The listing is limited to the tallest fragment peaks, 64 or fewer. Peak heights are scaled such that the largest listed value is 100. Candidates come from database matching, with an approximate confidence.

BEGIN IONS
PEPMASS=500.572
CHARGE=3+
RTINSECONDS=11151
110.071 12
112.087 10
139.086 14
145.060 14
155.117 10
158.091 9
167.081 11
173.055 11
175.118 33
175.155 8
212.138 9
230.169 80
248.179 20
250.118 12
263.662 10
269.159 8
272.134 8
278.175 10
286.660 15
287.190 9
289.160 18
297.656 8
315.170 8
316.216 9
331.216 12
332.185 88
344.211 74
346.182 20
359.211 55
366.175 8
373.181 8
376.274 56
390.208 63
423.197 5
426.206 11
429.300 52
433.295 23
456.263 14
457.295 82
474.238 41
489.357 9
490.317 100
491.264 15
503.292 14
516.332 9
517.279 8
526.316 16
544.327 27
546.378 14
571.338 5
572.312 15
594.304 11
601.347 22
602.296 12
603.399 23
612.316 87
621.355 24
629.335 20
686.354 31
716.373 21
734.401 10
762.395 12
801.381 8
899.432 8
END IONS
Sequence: [TMT6plex]-GGLSGDGGS[Phospho]LTNR
Probability correct: 99%
Competing matches: none
Formula: C54[13C]4H100N18[15N]O25P | Source protein: Uncharacterized protein (CHLRE_12g511300v5, A0A2K3D2J5) | Location: 446-458 | Residues the ladder does not order: G7-S9
Annotation:
- 112.087: immonium R-NH3
- 158.091: y1-NH3
- 175.118: y1
- 230.169: whole tag
- 272.134: y2-NH3
- 286.660: y5-H3PO4++
- 287.190: b1
- 289.160: y2
- 315.170: y6-H3PO4++
- 316.216: a2
- 344.211: b2
- 373.181: y3-NH3
- 390.208: y3
- 429.300: a3
- 457.295: b3
- 503.292: y4
- 516.332: a4
- 526.316: b4-H2O
- 544.327: b4
- 572.312: y5-H3PO4
- 601.347: b5
- 629.335: y6-H3PO4
- 686.354: y7-H3PO4
- 716.373: b6
- 801.381: y8-H3PO4
- 899.432: b9-H3PO4

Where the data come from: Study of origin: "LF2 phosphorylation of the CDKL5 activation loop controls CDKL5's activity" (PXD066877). Taxonomy: Chlamydomonas reinhardtii. Sample details: method: TMT 6-plex, Q Exactive Plus. Proteolysis was carried out with trypsin. These are HCD spectra.